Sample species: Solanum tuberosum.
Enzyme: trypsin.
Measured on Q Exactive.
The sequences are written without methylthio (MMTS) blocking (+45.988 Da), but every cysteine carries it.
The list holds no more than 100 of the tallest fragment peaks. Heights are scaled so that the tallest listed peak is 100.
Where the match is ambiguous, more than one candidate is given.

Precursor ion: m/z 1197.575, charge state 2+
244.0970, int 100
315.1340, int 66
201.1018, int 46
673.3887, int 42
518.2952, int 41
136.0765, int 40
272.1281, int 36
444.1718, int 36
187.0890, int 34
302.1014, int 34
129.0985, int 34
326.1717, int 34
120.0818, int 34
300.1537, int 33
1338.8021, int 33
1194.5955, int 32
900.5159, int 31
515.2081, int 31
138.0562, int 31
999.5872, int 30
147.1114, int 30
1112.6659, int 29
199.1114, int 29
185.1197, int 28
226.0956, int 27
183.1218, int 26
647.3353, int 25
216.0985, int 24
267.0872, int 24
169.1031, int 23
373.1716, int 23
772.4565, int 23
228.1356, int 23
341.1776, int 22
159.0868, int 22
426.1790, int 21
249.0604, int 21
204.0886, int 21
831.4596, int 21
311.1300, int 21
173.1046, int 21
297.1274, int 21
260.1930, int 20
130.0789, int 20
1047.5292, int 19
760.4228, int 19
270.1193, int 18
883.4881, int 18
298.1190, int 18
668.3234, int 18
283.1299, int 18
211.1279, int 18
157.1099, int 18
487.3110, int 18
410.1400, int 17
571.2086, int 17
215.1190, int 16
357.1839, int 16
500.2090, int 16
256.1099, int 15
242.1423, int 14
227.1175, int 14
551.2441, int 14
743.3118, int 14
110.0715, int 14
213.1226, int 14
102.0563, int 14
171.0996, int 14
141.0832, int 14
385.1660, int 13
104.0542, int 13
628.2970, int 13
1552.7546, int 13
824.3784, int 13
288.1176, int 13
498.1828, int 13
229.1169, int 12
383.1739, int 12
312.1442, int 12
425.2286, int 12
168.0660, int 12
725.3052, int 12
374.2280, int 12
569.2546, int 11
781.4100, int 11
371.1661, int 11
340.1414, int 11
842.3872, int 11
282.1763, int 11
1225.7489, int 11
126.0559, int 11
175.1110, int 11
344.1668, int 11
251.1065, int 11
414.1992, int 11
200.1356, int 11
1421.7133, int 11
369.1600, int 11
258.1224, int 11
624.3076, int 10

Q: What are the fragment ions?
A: y(1) at 147.1114, y(2) at 260.1930, y(5) at 518.2952, y(6) at 647.3353, y(7) at 760.4228, y(8) at 831.4596, y(10) at 1047.5292, y(11) at 1194.5955, y(13) at 1421.7133, y(14) at 1552.7546, b(2) at 244.0970, b(3) at 315.1340, b(4) at 444.1718, b(5) at 515.2081, b(6) at 628.2970, b(7) at 743.3118, b(8) at 842.3872, b(5)-NH3 at 498.1828, b(7)-H2O at 725.3052, b(8)-H2O at 824.3784, a(2) at 216.0985, internal-SEA at 288.1176, internal-ALD at 300.1537, imm E at 102.0563, imm M at 104.0542, imm F at 120.0818

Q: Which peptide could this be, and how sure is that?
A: NEAEALDVMNIFSEALEGSNLK (secure)

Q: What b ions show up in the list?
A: b2, b3, b4, b5, b6, b7 and b8.

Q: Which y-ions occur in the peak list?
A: y1, y2, y5, y6, y7, y8, y10, y11, y13 and y14.